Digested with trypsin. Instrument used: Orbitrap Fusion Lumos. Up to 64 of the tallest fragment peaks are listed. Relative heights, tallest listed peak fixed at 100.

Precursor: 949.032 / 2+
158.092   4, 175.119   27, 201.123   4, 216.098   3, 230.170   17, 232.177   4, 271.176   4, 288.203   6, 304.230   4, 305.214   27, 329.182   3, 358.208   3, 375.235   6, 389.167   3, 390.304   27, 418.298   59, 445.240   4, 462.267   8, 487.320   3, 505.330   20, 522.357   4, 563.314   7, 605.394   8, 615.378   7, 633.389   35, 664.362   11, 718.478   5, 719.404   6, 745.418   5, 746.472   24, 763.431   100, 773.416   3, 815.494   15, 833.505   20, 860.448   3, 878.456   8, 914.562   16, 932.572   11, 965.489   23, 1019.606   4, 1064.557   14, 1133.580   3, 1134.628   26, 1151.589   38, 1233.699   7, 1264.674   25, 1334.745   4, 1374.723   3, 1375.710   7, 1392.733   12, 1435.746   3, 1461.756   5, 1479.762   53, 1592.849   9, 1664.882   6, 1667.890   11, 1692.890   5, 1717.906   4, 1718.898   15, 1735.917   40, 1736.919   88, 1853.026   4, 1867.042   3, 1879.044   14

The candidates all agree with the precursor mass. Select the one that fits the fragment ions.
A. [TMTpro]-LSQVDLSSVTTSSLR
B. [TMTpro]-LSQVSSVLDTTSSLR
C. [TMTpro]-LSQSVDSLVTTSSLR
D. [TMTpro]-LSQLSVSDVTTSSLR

D, sequence [TMTpro]-LSQLSVSDVTTSSLR. b and y ion matches: 16 for A, 14 for B, 16 for C and 24 for D.

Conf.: firm
Peak identities: 175.119: y1; 288.203: y2; 375.235: y3; 462.267: y4; 563.314: y5; 664.362: y6; 763.431: y7; 878.456: y8; 965.489: y9; 1064.557: y10; 1151.589: y11; 1264.674: y12; 1392.733: y13; 1479.762: y14; 418.298: b1; 505.330: b2; 633.389: b3; 746.472: b4; 833.505: b5; 932.572: b6; 1019.606: b7; 1134.628: b8; 1233.699: b9; 1334.745: b10; 158.092: y1-NH3; 271.176: y2-NH3; 358.208: y3-NH3; 445.240: y4-NH3; 745.418: y7-H2O; 860.448: y8-H2O; 1133.580: y11-H2O; 1374.723: y13-H2O; 1375.710: y13-NH3; 1461.756: y14-H2O; 487.320: b2-H2O; 615.378: b3-H2O; 815.494: b5-H2O; 914.562: b6-H2O; 390.304: a1; 605.394: a3; 718.478: a4; 201.123: int LS; 216.098: int SQ; 329.182: int SQL; 389.167: int SVSD; 305.214: cleaved tag